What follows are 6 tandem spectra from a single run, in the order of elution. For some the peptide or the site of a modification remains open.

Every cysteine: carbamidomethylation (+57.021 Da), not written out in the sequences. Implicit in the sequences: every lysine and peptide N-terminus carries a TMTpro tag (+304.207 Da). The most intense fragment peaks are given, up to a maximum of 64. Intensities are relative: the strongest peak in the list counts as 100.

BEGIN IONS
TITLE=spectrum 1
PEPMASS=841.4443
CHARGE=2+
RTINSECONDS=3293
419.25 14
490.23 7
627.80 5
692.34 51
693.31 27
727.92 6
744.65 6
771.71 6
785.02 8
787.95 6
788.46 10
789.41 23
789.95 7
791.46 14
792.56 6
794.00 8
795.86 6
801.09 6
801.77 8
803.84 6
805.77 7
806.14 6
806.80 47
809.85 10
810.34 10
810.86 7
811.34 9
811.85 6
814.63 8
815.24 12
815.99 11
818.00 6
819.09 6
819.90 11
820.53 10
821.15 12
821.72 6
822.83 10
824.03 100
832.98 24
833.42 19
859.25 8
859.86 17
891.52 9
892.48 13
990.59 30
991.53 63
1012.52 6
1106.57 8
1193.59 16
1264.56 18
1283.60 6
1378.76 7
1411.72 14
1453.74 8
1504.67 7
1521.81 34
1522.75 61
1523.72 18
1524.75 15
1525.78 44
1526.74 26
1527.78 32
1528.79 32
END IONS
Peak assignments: 891.52 [y8], 990.59 [y9], 419.25 [b1], 490.23 [b2], 692.34 [b4], 791.46 [b5], 1264.56 [b10-H2O], 820.53 [a6], 693.31 [b4 M+1], 792.56 [b5 M+1]
ID: NASDVGYTGLQPR
Confidence: very weak, 30%

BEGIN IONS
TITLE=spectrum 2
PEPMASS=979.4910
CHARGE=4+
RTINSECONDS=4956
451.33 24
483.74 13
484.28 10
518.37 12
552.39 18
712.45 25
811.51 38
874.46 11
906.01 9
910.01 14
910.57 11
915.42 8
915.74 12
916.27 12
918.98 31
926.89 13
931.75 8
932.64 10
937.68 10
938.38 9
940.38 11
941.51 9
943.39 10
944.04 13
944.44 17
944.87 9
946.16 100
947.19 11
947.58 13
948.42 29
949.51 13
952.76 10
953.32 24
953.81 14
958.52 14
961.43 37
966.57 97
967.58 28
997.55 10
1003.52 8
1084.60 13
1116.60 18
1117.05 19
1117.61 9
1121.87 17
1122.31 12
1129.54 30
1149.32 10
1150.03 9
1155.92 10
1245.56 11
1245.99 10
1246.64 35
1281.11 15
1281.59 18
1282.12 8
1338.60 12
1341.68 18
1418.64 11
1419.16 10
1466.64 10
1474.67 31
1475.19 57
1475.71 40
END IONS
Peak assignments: 451.33 [y1], 552.39 [y2], 966.57 [y6], 932.64 [b6], 1003.52 [b7], 1117.05 [b18++], 1245.56 [b21++], 1281.11 [b22++], 1418.64 [b24++], 1475.19 [b25++], 967.58 [y6 M+1]
ID: DLNVSVALSGDLDDVHYNGSNANCLPTDTTK picked at isotope +1
Confidence: weak, 55%
Close rivals: DLNVSVALSGDLDDVHYN[+0.9840]GSNANCLPTDTTK, very weak, 30%

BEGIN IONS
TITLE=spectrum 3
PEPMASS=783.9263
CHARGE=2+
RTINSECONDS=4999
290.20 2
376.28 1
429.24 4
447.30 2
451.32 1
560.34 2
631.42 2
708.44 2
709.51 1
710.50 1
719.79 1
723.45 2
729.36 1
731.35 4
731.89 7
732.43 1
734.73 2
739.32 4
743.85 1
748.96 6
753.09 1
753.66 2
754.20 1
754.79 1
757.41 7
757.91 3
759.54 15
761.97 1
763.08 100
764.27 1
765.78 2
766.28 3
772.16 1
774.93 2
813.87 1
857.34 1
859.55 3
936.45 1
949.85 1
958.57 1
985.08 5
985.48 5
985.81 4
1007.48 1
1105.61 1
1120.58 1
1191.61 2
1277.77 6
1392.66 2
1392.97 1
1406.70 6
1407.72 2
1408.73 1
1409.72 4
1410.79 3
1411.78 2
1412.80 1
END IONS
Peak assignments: 290.20 [y2], 1191.61 [y11], 560.34 [b3], 859.55 [b6], 1277.77 [b10], 429.24 [b2-H2O], 774.93 [prec-H2O++]
ID: AALAVEVFGDDR
Confidence: strong, 90%
Order not fixed by the main ion series: A2-L3, A4-E6, V7-D10, D11-R12

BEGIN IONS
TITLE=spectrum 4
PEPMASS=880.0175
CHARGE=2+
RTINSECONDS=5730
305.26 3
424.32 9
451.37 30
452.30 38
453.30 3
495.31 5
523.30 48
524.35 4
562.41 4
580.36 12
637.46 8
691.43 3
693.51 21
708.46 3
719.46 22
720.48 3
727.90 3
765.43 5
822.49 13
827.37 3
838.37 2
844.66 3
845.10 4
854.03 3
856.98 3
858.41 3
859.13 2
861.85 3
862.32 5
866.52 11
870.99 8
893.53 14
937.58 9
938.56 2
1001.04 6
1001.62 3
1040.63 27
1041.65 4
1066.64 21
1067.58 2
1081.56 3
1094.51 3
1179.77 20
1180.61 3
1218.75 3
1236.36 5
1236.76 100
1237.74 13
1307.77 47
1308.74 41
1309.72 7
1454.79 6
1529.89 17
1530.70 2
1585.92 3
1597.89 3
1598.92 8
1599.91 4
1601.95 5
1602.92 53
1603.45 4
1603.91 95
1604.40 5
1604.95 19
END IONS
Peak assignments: 451.37 [y1], 580.36 [y2], 693.51 [y3], 822.49 [y4], 893.53 [y5], 1040.63 [y6], 1236.76 [y8], 1307.77 [y9], 452.30 [b1], 523.30 [b2], 719.46 [b4], 866.52 [b5], 937.58 [b6], 1066.64 [b7], 1179.77 [b8], 562.41 [y2-H2O], 1218.75 [y8-H2O], 424.32 [a1], 495.31 [a2], 691.43 [a4], 870.99 [prec-H2O++], 453.30 [b1 M+1], 524.35 [b2 M+1], 720.48 [b4 M+1], 938.56 [b6 M+1], 1041.65 [y6 M+1], 1067.58 [b7 M+1], 1180.61 [b8 M+1], 1237.74 [y8 M+1]
ID: FAPVFAELEK
Confidence: very strong, 99%
Order not fixed by the main ion series: P3-V4

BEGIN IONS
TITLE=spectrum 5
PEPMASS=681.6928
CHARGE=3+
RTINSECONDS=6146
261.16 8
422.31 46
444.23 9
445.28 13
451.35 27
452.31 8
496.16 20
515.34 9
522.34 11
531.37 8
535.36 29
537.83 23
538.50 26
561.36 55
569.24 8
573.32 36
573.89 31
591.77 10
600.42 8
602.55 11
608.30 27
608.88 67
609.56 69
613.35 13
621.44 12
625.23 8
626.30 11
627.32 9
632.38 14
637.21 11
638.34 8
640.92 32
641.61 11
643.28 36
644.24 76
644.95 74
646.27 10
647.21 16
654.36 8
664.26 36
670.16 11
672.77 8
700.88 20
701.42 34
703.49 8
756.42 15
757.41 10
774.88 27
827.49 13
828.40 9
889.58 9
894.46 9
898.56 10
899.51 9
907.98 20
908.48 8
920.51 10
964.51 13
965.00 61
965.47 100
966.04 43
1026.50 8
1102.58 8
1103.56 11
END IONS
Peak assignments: 496.16 [y4], 643.28 [y5], 756.42 [y6], 827.49 [y7], 1026.50 [y10], 531.37 [b2], 646.27 [b3], 703.49 [b4], 889.58 [b5], 573.32 [b8++], 608.88 [b9++], 644.24 [b10++], 700.88 [b11++], 774.88 [b12++], 907.98 [b14++], 965.00 [b15++], 625.23 [y5-H2O], 626.30 [y5-NH3], 898.56 [y8 or b14-H2O++], 828.40 [y7 M+1]
ID: LLDGWQGAAALFEHNP
Confidence: strong, 90%
Order not fixed by the main ion series: L1-L2, G7-A8, E13-H14

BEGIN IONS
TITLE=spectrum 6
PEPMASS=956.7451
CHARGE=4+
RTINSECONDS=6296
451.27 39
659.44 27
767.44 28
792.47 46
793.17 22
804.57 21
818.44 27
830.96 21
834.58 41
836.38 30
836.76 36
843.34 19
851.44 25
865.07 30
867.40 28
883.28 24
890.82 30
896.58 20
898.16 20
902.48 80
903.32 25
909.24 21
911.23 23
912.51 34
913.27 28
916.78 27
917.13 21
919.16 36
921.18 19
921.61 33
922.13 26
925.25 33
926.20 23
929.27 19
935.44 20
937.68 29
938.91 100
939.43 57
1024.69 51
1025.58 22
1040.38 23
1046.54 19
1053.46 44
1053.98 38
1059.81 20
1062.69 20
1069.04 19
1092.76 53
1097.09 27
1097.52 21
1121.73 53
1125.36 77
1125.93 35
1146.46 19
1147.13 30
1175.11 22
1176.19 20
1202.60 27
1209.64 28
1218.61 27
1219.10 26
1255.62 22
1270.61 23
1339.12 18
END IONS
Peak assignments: 451.27 [y1], 851.44 [y5], 793.17 [y12++], 865.07 [y14++], 921.61 [y15++], 1053.46 [y17++], 1097.09 [y18++], 1146.46 [y19++], 1175.11 [y20++], 1219.10 [y21++], 804.57 [b5], 1046.54 [b7]
ID: VDGEVLEDGVASGVSYTIGSGELLEGIDDAVK with a sodium ion in place of a proton (+21.982 Da) (unlocalised)
Confidence: weak, 40%

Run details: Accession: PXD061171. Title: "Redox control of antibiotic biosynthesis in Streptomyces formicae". The sample under study is from Streptomyces formicae. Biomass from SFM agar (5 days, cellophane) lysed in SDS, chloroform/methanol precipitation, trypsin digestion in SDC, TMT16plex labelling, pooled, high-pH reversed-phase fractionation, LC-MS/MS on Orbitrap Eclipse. The sample: material: whole-cell biomass; medium: SFM agar; time: 5 days growth. The proteins were cleaved with trypsin. Acquisition: CID on Orbitrap Eclipse. Expect fragment mass errors of up to 0.5 m/z.